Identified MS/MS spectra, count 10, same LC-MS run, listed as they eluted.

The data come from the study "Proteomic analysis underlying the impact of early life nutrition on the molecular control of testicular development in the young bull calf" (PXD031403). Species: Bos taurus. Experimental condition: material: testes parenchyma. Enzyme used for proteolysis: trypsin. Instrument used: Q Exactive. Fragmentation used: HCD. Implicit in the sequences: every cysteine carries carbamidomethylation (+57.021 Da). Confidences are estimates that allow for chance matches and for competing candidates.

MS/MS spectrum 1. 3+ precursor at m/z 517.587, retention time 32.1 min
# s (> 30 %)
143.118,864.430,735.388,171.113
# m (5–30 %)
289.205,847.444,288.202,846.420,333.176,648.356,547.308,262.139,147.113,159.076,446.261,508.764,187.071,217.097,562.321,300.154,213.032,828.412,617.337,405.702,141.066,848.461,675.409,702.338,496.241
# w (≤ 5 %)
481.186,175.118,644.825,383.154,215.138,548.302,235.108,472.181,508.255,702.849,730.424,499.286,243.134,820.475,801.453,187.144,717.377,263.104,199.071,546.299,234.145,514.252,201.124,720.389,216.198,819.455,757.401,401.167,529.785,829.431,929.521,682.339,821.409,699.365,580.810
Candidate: FDETEQALANERK [highly likely, 90%]
Assigned peaks: y1 +K = 147.113 | y4 +NER = 546.299 | y5 +A = 617.337 | y6 +L = 730.424 | y7 +A = 801.453 | y8 +Q = 929.521 | y9²⁺ +E = 529.785 | y11²⁺ +ET = 644.825 | y12²⁺ +D = 702.338 | b2 +FD = 263.104 | a2 = 235.108

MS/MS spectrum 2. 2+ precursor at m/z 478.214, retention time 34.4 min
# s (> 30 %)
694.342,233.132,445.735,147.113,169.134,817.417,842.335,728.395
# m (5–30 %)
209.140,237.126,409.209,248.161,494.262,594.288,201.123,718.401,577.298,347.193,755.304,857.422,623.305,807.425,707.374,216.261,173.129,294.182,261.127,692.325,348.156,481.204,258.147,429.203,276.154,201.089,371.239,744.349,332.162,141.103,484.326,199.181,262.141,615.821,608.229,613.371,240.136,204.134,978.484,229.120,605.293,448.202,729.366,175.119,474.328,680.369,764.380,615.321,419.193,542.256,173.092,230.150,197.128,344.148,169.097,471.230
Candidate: ISFCADDK [highly likely, 90%]
Assigned peaks: y1 +K = 147.113 | y2 +D = 262.141 | y4 +AD = 448.202 | y5 +C = 608.229 | y6 +F = 755.304 | y7 +S = 842.335 | b2 +IS = 201.123 | a2 = 173.129
Likely interfering peptide: HVEDLLTK (2+), giving y2 = 248.161 | y4 = 474.328 | b4 = 481.204 | b5 = 594.288 | b6 = 707.374 | y6 = 718.401

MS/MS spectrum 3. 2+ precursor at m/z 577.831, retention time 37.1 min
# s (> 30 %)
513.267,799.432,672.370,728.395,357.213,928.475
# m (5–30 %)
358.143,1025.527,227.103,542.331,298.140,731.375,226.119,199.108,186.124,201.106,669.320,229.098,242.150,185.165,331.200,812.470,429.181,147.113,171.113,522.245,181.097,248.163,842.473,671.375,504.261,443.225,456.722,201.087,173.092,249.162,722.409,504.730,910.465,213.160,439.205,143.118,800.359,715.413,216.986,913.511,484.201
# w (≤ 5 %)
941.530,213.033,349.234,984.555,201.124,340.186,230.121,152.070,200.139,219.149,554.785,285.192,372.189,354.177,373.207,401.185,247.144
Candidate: VAAAGIPQVNSK [highly likely, 90%]
Assigned peaks: y1 +K = 147.113 | y6 = 672.370 | y8 +GI = 842.473 | y9 +A = 913.511 | y10 +A = 984.555 | b2 +VA = 171.113 | b3 +A = 242.150 | a2 = 143.118
Likely interfering peptide: MPEAGEGKPQI (2+), giving y3 = 357.213 | b3 = 358.143 | b4 = 429.181 | y5 = 542.331 | y6 = 671.375 | y7 = 728.395 | y8 = 799.432 | b8 = 800.359 | y9 = 928.475 | y10 = 1025.527

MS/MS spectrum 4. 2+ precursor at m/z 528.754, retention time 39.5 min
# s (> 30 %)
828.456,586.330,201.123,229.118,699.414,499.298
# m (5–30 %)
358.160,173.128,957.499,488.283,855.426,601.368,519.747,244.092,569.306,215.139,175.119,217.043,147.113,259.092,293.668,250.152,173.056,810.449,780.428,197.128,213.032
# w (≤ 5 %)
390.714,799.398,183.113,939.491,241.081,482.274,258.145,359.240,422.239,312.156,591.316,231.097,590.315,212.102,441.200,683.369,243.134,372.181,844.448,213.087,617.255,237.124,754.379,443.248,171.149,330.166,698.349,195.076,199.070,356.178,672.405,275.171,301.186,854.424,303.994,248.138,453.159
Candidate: QETEFFQK [highly likely, 90%]
Assigned peaks: y1 +K = 147.113 | y2 +Q = 275.171 | y3 +F = 422.239 | y4 +F = 569.306 | y5 +E = 698.349 | y6 +T = 799.398 | y2-NH3 = 258.145 | b2-NH3 = 241.081 | b5-H2O = 617.255 | prec-H2O²⁺ = 519.747

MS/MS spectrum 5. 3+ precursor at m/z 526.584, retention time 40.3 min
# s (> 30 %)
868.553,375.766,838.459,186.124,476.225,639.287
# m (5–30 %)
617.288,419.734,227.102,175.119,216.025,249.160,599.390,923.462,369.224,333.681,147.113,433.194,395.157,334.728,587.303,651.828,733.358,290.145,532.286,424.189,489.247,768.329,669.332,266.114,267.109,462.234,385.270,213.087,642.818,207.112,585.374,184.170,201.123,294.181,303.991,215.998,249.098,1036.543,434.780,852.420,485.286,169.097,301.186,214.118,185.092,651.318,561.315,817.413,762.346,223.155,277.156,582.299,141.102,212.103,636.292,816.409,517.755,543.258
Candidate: ARPAADSFDDYPPR [highly likely, 90%]
Assigned peaks: y1 +R = 175.119 | y3 +PP = 369.224 | y4 +Y = 532.286 | y6 +DD = 762.346 | b6 = 582.299 | b7 +S = 669.332 | b7-H2O = 651.318

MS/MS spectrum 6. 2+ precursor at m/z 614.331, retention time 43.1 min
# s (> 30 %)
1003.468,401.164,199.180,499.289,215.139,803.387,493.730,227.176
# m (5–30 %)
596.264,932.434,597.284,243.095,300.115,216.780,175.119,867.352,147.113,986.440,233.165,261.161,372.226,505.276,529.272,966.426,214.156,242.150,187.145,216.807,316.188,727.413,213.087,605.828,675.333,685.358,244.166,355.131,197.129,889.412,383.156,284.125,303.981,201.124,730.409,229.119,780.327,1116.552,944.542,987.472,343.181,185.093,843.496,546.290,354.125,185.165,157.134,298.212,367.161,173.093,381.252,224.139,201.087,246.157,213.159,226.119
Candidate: DPATLSTGLPQK [highly likely, 90%]
Assigned peaks: y1 +K = 147.113 | y3 +PQ = 372.226 | y7 = 730.409 | y8 +L = 843.496 | y9 +T = 944.542 | b2 +DP = 213.087 | b3 +A = 284.125 | y10-H2O²⁺ = 499.289 | b4-H2O = 367.161 | a2 = 185.093

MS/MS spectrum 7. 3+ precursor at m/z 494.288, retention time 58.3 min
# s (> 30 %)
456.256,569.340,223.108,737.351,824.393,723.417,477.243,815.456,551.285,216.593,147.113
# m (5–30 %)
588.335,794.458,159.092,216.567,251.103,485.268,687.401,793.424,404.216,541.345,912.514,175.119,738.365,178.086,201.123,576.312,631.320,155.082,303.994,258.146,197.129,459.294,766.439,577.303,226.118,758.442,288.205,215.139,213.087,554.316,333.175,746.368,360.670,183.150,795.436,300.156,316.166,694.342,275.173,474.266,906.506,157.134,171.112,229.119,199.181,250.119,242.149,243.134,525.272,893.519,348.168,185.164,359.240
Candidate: RVAELPGAVEALQK [almost certain, 99%]
Assigned peaks: y1 +K = 147.113 | y2 +Q = 275.173 | y4 +AL = 459.294 | y5 +E = 588.335 | y6 +V = 687.401 | y7 +A = 758.442 | y8 +G = 815.456 | y9 +P = 912.514 | b4 = 456.256 | b5 +L = 569.340 | b7 +PG = 723.417 | b8 +A = 794.458 | b9 +V = 893.519 | y2-NH3 = 258.146 | a5 = 541.345 | int PGA = 226.118 | int VAE = 300.156
Likely interfering peptide: YSWFAGEK (2+), giving b2 = 251.103 | y3 = 333.175 | y4 = 404.216 | y5 = 551.285 | y7 = 824.393

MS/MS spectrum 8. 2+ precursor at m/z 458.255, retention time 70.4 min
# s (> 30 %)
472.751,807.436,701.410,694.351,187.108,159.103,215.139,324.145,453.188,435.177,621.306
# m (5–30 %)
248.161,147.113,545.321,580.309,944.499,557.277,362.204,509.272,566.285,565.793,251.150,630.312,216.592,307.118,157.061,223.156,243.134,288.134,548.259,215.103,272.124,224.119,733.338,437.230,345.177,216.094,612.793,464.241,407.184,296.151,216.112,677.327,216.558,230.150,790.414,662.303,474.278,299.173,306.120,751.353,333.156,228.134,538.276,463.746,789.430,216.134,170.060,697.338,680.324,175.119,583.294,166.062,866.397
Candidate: DVGVALWR [highly likely, 90%]
Assigned peaks: y1 +R = 175.119 | y3 +LW = 474.278 | y4 +A = 545.321 | y6 +GV = 701.410 | b2 +DV = 215.103 | b3 +G = 272.124 | a2 = 187.108
Likely interfering peptide: IEWHLNAFNTK (3+), giving y1 = 147.113 | b2 = 243.134 | y2 = 248.161 | y3 = 362.204 | y4 = 509.272 | y5 = 580.309 | y6 = 694.351 | y7 = 807.436 | y8 = 944.499

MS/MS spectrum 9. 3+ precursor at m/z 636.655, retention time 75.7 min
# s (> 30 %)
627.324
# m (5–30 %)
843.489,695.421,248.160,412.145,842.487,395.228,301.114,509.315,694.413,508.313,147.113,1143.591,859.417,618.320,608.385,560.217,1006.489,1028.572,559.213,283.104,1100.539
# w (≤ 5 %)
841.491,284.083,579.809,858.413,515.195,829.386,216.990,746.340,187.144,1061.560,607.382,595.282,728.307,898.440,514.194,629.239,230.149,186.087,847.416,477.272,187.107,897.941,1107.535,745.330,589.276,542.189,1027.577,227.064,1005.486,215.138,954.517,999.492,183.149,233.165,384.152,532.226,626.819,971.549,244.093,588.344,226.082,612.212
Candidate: ITDVEHITGLSFYQER [highly likely, 90%]
Assigned peaks: y4 = 595.282 | y6 +SF = 829.386 | y8 +GL = 999.492 | y9 +T = 1100.539 | y14²⁺ = 847.416 | y15²⁺ +T = 897.941 | b2 +IT = 215.138 | b10-H2O = 1061.560 | b15-H2O²⁺ = 858.413 | a2 = 187.144 | y15²⁺ M+1 = 898.440
Likely interfering peptide: QDGQFSVLFTK (2+), giving y1 = 147.113 | b2 = 244.093 | y2 = 248.160 | b3 = 301.114 | y3 = 395.228 | y4 = 508.313 | y5 = 607.382 | y6 = 694.413

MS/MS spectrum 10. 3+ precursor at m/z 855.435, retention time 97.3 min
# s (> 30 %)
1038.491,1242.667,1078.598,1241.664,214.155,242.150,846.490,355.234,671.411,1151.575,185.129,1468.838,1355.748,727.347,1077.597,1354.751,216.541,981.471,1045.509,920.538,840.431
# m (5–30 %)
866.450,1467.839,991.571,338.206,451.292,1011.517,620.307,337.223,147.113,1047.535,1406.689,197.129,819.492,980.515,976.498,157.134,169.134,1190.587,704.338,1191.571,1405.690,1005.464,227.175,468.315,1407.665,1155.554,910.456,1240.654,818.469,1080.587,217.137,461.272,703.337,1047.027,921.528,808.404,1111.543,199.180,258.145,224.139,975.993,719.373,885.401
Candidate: LAASEAATAITHQAM(+15.99)QILGGM(+15.99)GYVK [highly likely, 90%]
Assigned peaks: y1 +K = 147.113 | y7 = 727.347 | y8 +L = 840.431 | y18²⁺ = 975.993 | y19²⁺ +A = 1011.517 | y20²⁺ +A = 1047.027 | y21²⁺ +E = 1111.543 | y23²⁺ +AS = 1190.587 | b2 +LA = 185.129 | b20²⁺ = 976.498 | a2 = 157.134 | y20²⁺ M+1 = 1047.535
Likely interfering peptide: QILLYSATFPLSVQK (2+), giving b2 = 242.150 | b3 = 355.234 | y4 = 461.272 | b4 = 468.315 | y6 = 671.411 | y10 = 1077.597 | y11 = 1240.654